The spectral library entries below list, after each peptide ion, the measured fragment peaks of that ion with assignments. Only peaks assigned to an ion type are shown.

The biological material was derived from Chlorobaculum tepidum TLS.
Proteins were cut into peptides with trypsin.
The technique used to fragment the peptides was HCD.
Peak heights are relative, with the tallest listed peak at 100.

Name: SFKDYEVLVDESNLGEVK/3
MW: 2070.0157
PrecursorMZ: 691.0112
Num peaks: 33
185.165 15 int(VL-CO)
202.083 5 int(SN)
207.113 12 a_2+
213.160 10 int(VL)
215.103 10 int(VD)
217.082 6 int(ES)
228.134 7 int(NL)
245.077 11 int(DE)
246.181 25 y_2+
293.113 5 int(YE)
328.187 5 int(LVD)
357.214 9 y_3-H2O+
375.224 5 y_3+
408.141 12 int(DYE)
432.244 17 y_4+
478.229 13 b_4+
507.209 11 int(DYEV)
536.237 9 int(KDYE)
545.326 6 y_5+
641.294 9 b_5+
659.372 15 y_6+
746.405 38 y_7+
770.335 42 b_6+
841.412 11 a_7+
851.393 9 b_7-H2O+
857.437 5 y_8-H2O+
869.403 74 b_7+
875.446 36 y_8+
972.459 10 y_9-H2O+
982.488 34 b_8+
990.473 100 y_9+
1089.541 40 y_10+
1202.632 5 y_11+
Certainty: high, 99%

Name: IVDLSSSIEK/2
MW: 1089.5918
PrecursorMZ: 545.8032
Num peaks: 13
185.165 76 a_2+
201.123 5 int(LS)
213.159 23 b_2+
229.117 6 int(DL)
258.145 9 y_2-H2O+
276.155 10 y_2+
328.187 22 b_3+
476.270 10 y_4+
563.302 5 y_5+
650.336 31 y_6+
763.420 25 y_7+
878.446 100 y_8+
977.516 27 y_9+
Certainty: high, 99%

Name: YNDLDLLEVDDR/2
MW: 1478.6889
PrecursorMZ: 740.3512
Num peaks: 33
201.123 17 int(DL-CO)
215.139 5 int(LE-CO)
227.175 5 int(LL)
229.118 18 int(DL)
230.077 12 int(ND)
243.133 6 int(LE)
250.118 9 a_2+
261.087 16 b_2-NH3+
273.119 7 y_2-NH3+
278.113 33 b_2+
290.146 87 y_2+
342.202 11 int(LDL)
343.161 10 int(NDL)
344.145 11 int(DLD)
375.130 5 b_3-H2O+
376.114 20 b_3-NH3+
388.147 5 y_3-NH3+
393.141 72 b_3+
405.173 20 y_3+
457.231 5 int(DLDL)
458.188 10 int(NDLD)
489.199 4 b_4-NH3+
504.241 28 y_4+
615.273 7 y_5-H2O+
621.250 9 b_5+
633.284 57 y_5+
746.368 62 y_6+
859.452 67 y_7+
974.479 100 y_8+
1087.563 40 y_9+
1184.581 5 y_10-H2O+
1202.590 42 y_10+
1316.634 11 y_11+
Certainty: high, 99%

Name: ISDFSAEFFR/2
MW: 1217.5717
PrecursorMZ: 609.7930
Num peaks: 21
183.112 6 b_2-H2O+
201.123 31 b_2+
203.066 7 int(SD)
235.107 13 int(FS)
270.108 4 int(SAE-H2O)
288.119 4 int(SAE)
298.139 32 b_3-H2O+
305.161 8 y_2-NH3+
316.150 24 b_3+
322.187 3 y_2+
350.134 5 int(SDF)
452.226 6 y_7++
469.256 16 y_3+
598.298 11 y_4+
669.335 23 y_5+
756.367 61 y_6+
903.433 49 y_7+
1000.451 4 y_8-H2O+
1018.462 75 y_8+
1087.481 8 y_9-H2O+
1105.494 100 y_9+
Certainty: high, 99%